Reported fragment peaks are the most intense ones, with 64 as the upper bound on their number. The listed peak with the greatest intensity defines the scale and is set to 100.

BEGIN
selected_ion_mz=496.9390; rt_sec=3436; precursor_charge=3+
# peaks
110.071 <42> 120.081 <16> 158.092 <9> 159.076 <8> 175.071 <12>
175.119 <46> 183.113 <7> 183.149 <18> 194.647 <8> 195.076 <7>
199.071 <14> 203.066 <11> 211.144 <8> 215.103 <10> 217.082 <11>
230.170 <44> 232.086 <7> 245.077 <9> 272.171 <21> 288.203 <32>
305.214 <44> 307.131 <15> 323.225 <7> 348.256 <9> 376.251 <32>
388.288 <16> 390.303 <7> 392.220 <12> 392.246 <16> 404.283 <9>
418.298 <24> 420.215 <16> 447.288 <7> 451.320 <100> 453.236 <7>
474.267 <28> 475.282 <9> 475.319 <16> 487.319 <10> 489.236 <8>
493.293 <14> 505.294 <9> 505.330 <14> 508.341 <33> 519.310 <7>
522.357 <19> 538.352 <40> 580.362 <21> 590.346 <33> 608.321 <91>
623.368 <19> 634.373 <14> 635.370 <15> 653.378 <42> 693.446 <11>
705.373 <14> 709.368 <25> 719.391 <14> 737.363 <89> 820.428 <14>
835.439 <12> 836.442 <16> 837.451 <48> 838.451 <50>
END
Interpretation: (tmtpro)-STDEVDSK(tmtpro), firm, 99%
Calculated mass: 1487.7964 Da
Precursor mass error: -0.9 ppm
Protein: Spectrin beta chain, non-erythrocytic 1 (SPTBN1, Q01082)
Species: Homo sapiens
Order not fixed by the main ion series: none
Fragment matches:
451.320,y1
538.352,y2
653.378,y3
392.246,b1
493.293,b2
608.321,b3
737.363,b4
635.370,y3-H2O
475.282,b2-H2O
709.368,a4
305.214,cleaved tag

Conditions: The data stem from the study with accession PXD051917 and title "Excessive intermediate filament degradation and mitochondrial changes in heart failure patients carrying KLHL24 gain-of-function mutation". The sample under study is from Homo sapiens. The study asks how a gain-of-function mutation in the ubiquitin ligase adaptor KLHL24 causes heart failure. It compares patient-derived induced pluripotent stem cell cardiomyocytes carrying the mutation with gene-repaired isogenic controls by TMT proteomics, and patient left ventricle tissue with control tissue by label-free proteomics. Proteins were cut into peptides with trypsin. Tandem mass spectra were obtained on Orbitrap Exploris 480 by means of HCD fragmentation.